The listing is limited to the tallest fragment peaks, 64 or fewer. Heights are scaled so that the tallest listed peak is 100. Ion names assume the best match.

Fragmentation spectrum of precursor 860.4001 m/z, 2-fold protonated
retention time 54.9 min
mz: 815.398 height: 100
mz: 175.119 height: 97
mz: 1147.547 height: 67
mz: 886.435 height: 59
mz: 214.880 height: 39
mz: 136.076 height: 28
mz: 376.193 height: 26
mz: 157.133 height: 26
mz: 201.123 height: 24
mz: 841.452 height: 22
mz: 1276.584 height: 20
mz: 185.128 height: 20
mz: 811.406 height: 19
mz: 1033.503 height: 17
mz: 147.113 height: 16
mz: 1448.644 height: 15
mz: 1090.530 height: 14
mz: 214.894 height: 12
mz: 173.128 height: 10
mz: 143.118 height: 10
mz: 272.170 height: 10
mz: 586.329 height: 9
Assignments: 815.40 = y7 | 175.12 = y1 | 1147.55 = y11 | 886.44 = y8 | 376.19 = y3 | 1276.58 = y12 | 1033.50 = y9 | 1448.64 = y14 | 1090.53 = y10
First choice: TGLGDEGGFAPNLDSNR
How sure: 99%
Runners-up: none found
Chemical formula: C71H110N22O28 | Monoisotopic mass: 1718.7860 Da | Error: -0.2 ppm | Explained intensity: 63% | Bonds covered: 9 of 16 | Observed mass: 1718.786 Da | Peptide ends: one end was not made by the enzyme | Stretches of unproven order: T1-L3, G4-D5, P11-D14, S15-N16

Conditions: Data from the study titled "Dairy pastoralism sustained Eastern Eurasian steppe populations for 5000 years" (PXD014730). The sample: organism: Homo sapiens (ancient); material: dental calculus; extract: demineralized, SP3 protein extraction. Digestion enzyme: trypsin. The data come from Q Exactive.